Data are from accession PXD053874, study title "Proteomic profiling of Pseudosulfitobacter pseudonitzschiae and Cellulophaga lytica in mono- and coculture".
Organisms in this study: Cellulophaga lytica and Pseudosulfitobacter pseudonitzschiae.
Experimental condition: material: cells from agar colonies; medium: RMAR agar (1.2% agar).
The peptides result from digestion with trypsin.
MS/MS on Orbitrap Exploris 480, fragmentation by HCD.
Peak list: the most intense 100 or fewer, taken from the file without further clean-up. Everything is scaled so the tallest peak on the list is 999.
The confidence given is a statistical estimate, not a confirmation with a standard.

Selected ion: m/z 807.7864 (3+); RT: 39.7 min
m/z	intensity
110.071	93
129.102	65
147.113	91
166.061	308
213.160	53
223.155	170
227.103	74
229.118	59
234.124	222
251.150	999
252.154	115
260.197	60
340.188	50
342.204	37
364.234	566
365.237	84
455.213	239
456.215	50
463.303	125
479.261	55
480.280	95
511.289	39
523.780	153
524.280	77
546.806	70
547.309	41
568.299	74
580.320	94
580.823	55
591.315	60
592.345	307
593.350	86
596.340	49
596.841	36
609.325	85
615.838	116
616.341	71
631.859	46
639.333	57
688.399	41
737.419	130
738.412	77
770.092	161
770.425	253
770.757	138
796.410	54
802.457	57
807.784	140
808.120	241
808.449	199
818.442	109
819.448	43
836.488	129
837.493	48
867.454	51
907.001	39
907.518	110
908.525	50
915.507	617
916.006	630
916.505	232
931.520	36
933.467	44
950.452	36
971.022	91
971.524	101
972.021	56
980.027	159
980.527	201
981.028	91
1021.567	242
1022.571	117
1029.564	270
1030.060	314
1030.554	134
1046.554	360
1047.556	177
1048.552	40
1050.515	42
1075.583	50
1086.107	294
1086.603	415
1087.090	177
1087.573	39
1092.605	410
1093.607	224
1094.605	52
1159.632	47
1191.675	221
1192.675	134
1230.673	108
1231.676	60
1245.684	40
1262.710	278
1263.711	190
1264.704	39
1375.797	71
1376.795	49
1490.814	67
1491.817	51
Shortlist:
1) IHIVEPELDIAVANAVKEGYLK: near certain, 99%
Chemical formula: C111H181N27O33; Error: +2.4 ppm; Share of listed intensity explained: 92%; Bonds covered: 19 of 21; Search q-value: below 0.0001; Source protein: Nucleotide sugar dehydrogenase (Celly_1356, F0RHE2); Taxon: Cellulophaga lytica; Order taken from the database: P6-E7, G19-Y20
Fragment assignments:
147.113  y1
260.197  y2
480.280  y4
609.325  y5
737.419  y6
836.488  y7
907.518  y8
1021.567  y9
511.289  y9++
1092.605  y10
546.806  y10++
1191.675  y11
596.340  y11++
1262.710  y12
631.859  y12++
1375.797  y13
688.399  y13++
1490.814  y14
802.457  y15++
915.507  y17++
980.027  y18++
1029.564  y19++
1086.107  y20++
770.092  y21+++
251.150  b2
364.234  b3
463.303  b4
592.345  b5
818.442  b7
931.520  b8
1046.554  b9
523.780  b9++
1159.632  b10
580.320  b10++
1230.673  b11
615.838  b11++
129.102  y1-H2O
591.315  y5-H2O
1075.583  y10-NH3
1245.684  y12-NH3
971.022  y18-H2O++
223.155  a2
807.784  precursor+++
213.160  IV internal
227.103  EP internal
229.118  VE internal
340.188  PEL internal
342.204  IVE internal
455.213  VEPE internal
479.261  HIVE internal
568.299  PELDI internal
639.333  PELDIA internal
110.071  immonium H
252.154  b2 iso1
365.237  b3 iso1
456.215  VEPE internal iso1
524.280  b9++ iso1
547.309  y10++ iso1
580.823  b10++ iso1
593.350  b5 iso1
596.841  y11++ iso1
616.341  b11++ iso1
770.425  y21+++ iso1
770.757  y21+++ iso2
808.120  precursor+++ iso1
808.449  precursor+++ iso2
819.448  b7 iso1
837.493  y7 iso1
908.525  y8 iso1
916.006  y17++ iso1
916.505  y17++ iso2
971.524  y18-H2O++ iso1
972.021  y18-H2O++ iso2
980.527  y18++ iso1
981.028  y18++ iso2
1022.571  y9 iso1
1030.060  y19++ iso1
1030.554  y19++ iso2
1047.556  b9 iso1
1048.552  b9 iso2
1086.603  y20++ iso1
1093.607  y10 iso1
1094.605  y10 iso2
1192.675  y11 iso1
1231.676  b11 iso1
1263.711  y12 iso1
1264.704  y12 iso2
1376.795  y13 iso1
1491.817  y14 iso1